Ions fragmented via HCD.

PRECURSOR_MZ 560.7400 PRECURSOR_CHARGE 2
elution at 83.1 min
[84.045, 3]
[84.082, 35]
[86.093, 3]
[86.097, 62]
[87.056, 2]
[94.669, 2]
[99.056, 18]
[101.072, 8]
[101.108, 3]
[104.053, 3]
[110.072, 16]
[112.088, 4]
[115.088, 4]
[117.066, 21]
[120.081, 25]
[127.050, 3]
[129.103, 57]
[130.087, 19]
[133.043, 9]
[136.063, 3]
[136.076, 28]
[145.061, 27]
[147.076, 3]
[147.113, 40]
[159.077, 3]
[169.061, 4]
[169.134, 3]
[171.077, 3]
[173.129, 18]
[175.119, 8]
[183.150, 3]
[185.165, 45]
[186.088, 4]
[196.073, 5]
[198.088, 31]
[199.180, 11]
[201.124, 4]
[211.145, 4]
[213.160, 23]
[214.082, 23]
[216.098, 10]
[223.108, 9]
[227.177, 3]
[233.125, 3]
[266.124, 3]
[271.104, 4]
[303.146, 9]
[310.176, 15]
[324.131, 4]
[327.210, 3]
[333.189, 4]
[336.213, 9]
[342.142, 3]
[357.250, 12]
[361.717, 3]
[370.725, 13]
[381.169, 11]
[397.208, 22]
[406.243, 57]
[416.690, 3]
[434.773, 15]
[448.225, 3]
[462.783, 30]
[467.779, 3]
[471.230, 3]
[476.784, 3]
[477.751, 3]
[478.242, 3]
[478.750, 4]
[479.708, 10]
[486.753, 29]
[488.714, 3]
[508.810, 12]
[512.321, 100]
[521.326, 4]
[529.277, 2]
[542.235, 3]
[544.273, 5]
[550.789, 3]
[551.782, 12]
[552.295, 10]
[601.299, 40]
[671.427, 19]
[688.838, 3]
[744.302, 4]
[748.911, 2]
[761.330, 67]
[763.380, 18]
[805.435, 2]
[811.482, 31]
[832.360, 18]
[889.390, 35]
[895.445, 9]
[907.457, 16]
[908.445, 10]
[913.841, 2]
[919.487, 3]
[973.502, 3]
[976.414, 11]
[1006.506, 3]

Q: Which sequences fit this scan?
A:
1. GSSGAC[+57.0215]GFSYK, almost certain, 99%

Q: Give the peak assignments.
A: 761.33 is y6, 129.10 is y1-H2O, 147.11 is y1, 601.30 is y5, 84.08 is K-NH3 immonium, 889.39 is y8, 198.09 is int SGA-H2O, 136.08 is Y immonium, 145.06 is b2, 120.08 is F immonium, 214.08 is b3-H2O, 397.21 is y3, 117.07 is a2, 130.09 is y1-NH3, 832.36 is y7, 310.18 is y2, 381.17 is y6 2+, 976.41 is y9, 216.10 is int SGA, 479.71 is y9-H2O 2+, 133.04 is C(cam) immonium, 544.27 is y4, 271.10 is b4-H2O, 744.30 is y6-NH3, 416.69 is y7 2+, 127.05 is b2-H2O, 342.14 is b5-H2O, 101.11 is K immonium, 488.71 is y9 2+

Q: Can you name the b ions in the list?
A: b2.